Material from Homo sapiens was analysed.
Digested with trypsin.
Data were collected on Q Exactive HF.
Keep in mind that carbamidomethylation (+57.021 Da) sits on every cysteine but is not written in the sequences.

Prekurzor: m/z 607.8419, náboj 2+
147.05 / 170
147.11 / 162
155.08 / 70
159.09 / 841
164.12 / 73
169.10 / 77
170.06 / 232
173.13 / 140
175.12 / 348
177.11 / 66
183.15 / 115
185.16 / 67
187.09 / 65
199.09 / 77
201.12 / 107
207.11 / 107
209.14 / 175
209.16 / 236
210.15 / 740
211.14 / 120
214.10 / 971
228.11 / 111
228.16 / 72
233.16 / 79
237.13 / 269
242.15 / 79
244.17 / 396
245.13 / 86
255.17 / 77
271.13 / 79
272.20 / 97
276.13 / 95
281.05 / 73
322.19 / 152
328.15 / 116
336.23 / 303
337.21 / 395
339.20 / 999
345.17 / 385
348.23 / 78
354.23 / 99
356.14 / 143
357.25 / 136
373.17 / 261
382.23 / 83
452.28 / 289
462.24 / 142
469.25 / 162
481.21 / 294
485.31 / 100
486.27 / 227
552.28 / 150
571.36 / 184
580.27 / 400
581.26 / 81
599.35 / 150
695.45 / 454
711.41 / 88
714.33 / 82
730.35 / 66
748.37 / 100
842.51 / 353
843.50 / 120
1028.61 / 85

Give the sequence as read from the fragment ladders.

With m/z 607.8419 and charge 2+, the precursor has a neutral mass of 1213.669 Da.

From the C-terminus, the y series, with water plus one proton (19.018) as its origin:
y1 147.11: +128.09 = K
y2 244.17: +97.06 = P
y3 357.25: +113.08 = L/I
y4 485.31: +128.06 = Q
y6 695.45: +210.14 = a gap that could be L/I + P
y7 842.51: +147.06 = F
y8 1028.61: +186.10 = W
Final y -> MH+: 186.07 = W

From these steps alone: WWF[210.14 Da]QLPK. L stands for leucine or isoleucine, which have the same mass.

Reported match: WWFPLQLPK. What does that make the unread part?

- PL: calculated 210.137, observed 210.14
Whole peptide: calculated 1213.665 Da, measured 1213.669.

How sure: very high, 99%
Peak labels:
- y1, 147.11
- y2, 244.17
- y3, 357.25
- y4, 485.31
- y6, 695.45
- y6^2, 348.23
- y7, 842.51
- y8, 1028.61
- b2, 373.17
- a2, 345.17
- internal PLQ, 339.20
- imm W, 159.09